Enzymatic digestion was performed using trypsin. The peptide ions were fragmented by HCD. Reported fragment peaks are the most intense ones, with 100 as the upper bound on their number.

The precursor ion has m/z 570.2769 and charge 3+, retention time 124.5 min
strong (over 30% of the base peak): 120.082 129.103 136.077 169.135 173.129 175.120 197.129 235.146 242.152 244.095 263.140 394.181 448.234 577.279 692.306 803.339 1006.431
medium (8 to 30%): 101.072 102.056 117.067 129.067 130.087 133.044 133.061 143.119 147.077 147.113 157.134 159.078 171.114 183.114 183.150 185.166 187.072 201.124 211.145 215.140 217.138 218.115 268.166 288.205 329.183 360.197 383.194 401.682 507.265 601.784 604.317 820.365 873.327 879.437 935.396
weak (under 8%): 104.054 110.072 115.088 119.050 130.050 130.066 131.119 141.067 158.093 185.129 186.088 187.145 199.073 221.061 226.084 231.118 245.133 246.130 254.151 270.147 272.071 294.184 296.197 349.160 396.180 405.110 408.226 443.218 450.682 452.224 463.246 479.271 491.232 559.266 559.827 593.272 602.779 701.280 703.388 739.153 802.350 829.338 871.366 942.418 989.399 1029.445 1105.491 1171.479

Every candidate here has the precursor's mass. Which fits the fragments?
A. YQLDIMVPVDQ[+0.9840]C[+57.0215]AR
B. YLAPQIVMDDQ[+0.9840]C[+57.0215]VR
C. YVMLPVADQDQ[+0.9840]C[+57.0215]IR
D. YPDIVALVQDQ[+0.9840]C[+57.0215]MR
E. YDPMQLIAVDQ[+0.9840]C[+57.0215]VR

Answer: C

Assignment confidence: 99%
What each peak is: 101.072 = imm(Q), 104.054 = imm(M), 133.044 = imm(C(cam)), 136.077 = imm(Y), 143.119 = int. VA-CO, 158.093 = y(1)-NH3, 159.078 = int. AD-CO, 169.135 = int. PV-CO, 171.114 = int. VA, 175.120 = y(1), 183.150 = int. LP-CO, 187.072 = int. AD, 197.129 = int. PV, 211.145 = int. LP, 231.118 = int. VM, 235.146 = a(2), 244.095 = int. DQ, 245.133 = b(2)-H2O, 263.140 = b(2), 268.166 = int. PVA, 288.205 = y(2), 383.194 = int. PVAD, 394.181 = b(3), 401.682 = y(6)-H2O 2+, 405.110 = int. DQ[+0.9840]C[+57.0215], 448.234 = y(3), 479.271 = a(4), 507.265 = b(4), 559.266 = y(4)-H2O, 577.279 = y(4), 593.272 = y(10)-NH3 2+, 601.784 = y(10) 2+, 604.317 = b(5), 692.306 = y(5), 703.388 = b(6), 802.350 = y(6)-H2O, 803.339 = y(6)-NH3, 820.365 = y(6), 935.396 = y(7), 989.399 = y(8)-NH3, 1006.431 = y(8), 1105.491 = y(9)